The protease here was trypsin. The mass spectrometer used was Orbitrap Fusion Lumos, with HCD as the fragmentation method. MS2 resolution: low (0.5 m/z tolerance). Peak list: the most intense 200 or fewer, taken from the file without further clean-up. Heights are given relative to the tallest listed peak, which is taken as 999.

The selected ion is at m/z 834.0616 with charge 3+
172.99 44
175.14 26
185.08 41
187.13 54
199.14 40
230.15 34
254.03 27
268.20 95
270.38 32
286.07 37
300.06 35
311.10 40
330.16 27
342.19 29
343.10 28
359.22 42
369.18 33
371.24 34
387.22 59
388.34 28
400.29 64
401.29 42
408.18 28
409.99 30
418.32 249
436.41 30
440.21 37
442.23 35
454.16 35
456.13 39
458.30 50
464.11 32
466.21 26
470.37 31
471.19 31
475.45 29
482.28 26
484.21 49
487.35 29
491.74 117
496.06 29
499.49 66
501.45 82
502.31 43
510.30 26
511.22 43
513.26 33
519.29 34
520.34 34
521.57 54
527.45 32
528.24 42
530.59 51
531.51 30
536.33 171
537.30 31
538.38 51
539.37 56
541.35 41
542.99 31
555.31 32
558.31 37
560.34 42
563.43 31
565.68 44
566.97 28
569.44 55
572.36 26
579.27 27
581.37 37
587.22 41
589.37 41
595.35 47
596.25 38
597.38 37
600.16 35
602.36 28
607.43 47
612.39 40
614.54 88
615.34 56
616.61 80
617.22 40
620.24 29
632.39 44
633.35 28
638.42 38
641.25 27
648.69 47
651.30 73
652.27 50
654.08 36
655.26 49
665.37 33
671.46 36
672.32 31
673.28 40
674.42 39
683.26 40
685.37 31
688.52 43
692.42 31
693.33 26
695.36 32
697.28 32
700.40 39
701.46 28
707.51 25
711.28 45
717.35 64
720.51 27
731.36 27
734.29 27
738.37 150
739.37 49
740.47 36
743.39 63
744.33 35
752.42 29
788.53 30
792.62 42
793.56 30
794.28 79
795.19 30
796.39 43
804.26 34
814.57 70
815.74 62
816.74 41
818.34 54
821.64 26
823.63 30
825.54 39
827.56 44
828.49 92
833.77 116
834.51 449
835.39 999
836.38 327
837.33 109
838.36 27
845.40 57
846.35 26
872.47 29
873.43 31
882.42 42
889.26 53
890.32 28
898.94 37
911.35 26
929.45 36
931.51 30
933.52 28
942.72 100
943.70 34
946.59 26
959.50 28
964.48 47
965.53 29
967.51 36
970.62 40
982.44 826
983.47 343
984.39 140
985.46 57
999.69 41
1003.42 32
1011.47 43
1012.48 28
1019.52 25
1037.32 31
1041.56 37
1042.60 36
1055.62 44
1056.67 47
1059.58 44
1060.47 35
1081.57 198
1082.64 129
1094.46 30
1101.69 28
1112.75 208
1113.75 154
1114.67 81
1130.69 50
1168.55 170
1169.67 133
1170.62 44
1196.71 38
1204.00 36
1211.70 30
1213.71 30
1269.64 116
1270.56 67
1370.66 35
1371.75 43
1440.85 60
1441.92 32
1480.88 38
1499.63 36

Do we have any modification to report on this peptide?
The answer is no.

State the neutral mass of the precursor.
2499.163 Da. Working: subtract the proton mass 1.00728 from the m/z, then multiply by 3.

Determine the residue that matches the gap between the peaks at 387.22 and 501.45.
The gap amounts to 114.23; the matching residue is asparagine (N) at residue mass 114.04.

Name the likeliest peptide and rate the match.
1. ATITNMGAELGATTSVFPSDEMTR	99%

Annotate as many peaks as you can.
175.14 -> y1, 268.20 -> b3-H2O, 387.22 -> b4, 418.32 -> y7++, 491.74 -> y8++, 501.45 -> b5, 536.33 -> y4, 537.30 -> y4 iso1, 616.61 -> b13++, 632.39 -> b6, 651.30 -> y5, 738.37 -> y6, 739.37 -> y6 iso1, 828.49 -> parent-H2O+++, 982.44 -> y8, 983.47 -> y8 iso1, 1059.58 -> b11, 1060.47 -> b11 iso1, 1081.57 -> y9, 1082.64 -> y9 iso1, 1130.69 -> b12, 1168.55 -> y10, 1169.67 -> y10 iso1, 1269.64 -> y11, 1270.56 -> y11 iso1, 1370.66 -> y12

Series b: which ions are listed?
b4, b5, b6, b11, b12 and b13.

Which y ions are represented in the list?
y1, y4, y5, y6, y7, y8, y9, y10, y11 and y12.

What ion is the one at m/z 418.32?
Ion: y7++. m/z: 418.32. Corresponds to the last 7 residues (PSDEMTR), charge 2+.

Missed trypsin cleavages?
There are none.